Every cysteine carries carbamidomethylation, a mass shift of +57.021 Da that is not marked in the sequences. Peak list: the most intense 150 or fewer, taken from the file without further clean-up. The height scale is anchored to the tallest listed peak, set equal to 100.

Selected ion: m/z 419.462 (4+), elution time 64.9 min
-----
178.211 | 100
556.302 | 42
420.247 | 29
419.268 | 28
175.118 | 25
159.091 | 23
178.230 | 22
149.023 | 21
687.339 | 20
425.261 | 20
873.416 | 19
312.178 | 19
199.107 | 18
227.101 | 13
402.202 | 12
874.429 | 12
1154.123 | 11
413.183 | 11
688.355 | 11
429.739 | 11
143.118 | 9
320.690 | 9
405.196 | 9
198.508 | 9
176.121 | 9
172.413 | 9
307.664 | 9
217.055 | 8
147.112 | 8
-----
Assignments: y1 +R at 175.118, y2 +H at 312.178, y3 +I at 425.261, y4 +M at 556.302, y5 +M at 687.339, y6 +W at 873.416, int. PEW at 413.183, immonium W at 159.091
Candidate peptides: {"YGIK[+114.0429]PEWMMIHR": 0.99}
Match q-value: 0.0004
Residues the ladder does not order: Y1-E6

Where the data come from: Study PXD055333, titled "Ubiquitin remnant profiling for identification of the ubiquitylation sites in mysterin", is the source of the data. The sample was prepared from Homo sapiens. Conditions of this sample: strain: HEK293T; material: cells; genotype: mysterin RING finger mutant (H4014N) overexpression; extract: K-ε-GG ubiquitin remnant peptide enrichment. Proteins were proteolysed with trypsin. The measurements used Orbitrap Fusion Lumos as the mass spectrometer and HCD for fragmentation.